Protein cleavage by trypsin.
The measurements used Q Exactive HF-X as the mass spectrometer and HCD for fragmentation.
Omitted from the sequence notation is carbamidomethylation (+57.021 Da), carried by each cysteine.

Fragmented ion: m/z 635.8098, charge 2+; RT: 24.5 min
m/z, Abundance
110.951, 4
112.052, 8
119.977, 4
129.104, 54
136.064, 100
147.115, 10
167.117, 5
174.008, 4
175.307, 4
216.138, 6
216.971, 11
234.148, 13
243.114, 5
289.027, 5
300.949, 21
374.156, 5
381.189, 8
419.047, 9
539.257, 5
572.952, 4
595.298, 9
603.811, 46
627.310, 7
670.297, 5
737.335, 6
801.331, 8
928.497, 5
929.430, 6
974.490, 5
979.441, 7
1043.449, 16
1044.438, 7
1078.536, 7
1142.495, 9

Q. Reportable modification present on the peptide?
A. Yes, this peptide carries oxidation on M9.

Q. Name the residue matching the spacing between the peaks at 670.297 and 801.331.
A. The gap comes to 131.034. The residue that fits is methionine (M), residue mass 131.040.

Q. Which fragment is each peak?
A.
147.115  y1 +K
234.148  y2 +S
381.189  y3 +M[+15.9949]
539.257  y5 +SA
670.297  y6 +M
801.331  y7 +M
1043.449  y9 +NQ
1142.495  y10 +V
129.104  y1-H2O
216.138  y2-H2O
979.441  y9-CH4SO
603.811  precursor-CH4SO^2+

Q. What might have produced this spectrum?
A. KVNQMMSAM[+15.9949]SK (good, 95%)

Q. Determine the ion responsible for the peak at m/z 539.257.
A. The ion y5 accounts for m/z 539.257: the last 5 residues (SAMSK), charge 1+.

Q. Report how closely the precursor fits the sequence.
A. Calculated m/z: 635.8013; error: +13.4 ppm.

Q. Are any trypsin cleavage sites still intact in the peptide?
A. No cut occurred after K1, so the count is 1.

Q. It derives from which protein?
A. UPF0154 protein CNY62_12735 (CNY62_12735, A0A1D2KTL0, Brochothrix thermosphacta), residues 59 to 69 (shared; other genes: 1).